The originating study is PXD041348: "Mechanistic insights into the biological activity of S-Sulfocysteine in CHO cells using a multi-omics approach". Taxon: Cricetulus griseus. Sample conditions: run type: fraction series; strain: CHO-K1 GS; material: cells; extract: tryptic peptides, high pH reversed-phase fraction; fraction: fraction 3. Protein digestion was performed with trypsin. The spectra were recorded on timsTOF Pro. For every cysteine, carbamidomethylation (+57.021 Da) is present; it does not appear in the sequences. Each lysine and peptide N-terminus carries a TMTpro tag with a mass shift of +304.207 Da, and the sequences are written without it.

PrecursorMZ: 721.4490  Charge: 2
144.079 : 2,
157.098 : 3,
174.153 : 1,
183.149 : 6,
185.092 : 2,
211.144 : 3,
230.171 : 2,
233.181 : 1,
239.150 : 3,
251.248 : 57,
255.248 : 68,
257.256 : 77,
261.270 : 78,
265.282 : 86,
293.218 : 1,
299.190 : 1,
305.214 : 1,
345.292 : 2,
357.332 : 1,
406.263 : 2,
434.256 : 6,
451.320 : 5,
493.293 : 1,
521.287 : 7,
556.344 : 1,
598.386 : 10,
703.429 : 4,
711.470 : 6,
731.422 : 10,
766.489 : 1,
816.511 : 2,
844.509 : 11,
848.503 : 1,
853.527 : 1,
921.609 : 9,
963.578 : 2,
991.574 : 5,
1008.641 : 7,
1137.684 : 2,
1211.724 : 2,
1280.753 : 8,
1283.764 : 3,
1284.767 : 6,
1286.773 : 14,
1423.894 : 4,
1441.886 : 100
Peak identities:
- y(1), 451.320
- y(2), 598.386
- y(3), 711.470
- y(5), 921.609
- y(6), 1008.641
- b(1), 434.256
- b(2), 521.287
- b(4), 731.422
- b(5), 844.509
- b(6), 991.574
- a(1), 406.263
- a(2), 493.293
- a(4), 703.429
- a(5), 816.511
- a(6), 963.578
- precursor, 1441.886
- tag ion, 305.214
Candidate: ESPLLFK
Chance of being right: 90%
Not ruled out: none
Chemical formula: C56[13C]14H114N10[15N]4O17
Backbone bonds with an ion: 5 of 6
Measured neutral mass: 1440.883 Da
Order not fixed by the main ion series: P3-L4